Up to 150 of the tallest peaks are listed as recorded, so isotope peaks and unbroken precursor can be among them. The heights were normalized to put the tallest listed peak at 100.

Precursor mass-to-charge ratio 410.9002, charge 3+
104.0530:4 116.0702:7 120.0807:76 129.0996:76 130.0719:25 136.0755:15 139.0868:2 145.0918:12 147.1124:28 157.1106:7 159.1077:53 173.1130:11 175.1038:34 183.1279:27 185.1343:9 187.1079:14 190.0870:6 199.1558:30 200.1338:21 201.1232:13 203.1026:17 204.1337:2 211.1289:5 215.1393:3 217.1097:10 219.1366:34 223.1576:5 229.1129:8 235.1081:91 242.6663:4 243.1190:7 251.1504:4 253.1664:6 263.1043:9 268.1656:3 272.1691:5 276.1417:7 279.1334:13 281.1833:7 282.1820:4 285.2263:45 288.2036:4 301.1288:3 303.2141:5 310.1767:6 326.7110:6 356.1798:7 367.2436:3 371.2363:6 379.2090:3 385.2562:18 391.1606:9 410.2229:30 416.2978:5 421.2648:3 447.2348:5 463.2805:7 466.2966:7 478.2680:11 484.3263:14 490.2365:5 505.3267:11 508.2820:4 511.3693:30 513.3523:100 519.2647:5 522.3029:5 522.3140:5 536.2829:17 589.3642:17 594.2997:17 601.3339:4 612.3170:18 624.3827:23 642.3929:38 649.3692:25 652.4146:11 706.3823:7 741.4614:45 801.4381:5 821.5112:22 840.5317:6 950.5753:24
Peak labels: y1 = 147.11 | y2 = 303.21 | y3 = 416.30 | y4 = 513.35 | y5 = 642.39 | y6 = 741.46 | y6++ = 371.24 | y7 = 840.53 | b2 = 263.10 | b3 = 391.16 | b4 = 490.24 | y5-H2O = 624.38 | y8-H2O = 950.58 | a2 = 235.11 | internal PIR = 367.24 | F immonium = 120.08
Call: DFQVVEPIRK
ID confidence: 0.99
Other candidates: none close
Modifications: none | Chemical formula: C56H91N15O16 | Calculated mass: 1229.6768 Da | Intensity explained: 35% | Measured neutral mass: 1229.679 Da

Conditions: The proteins had been digested by trypsin.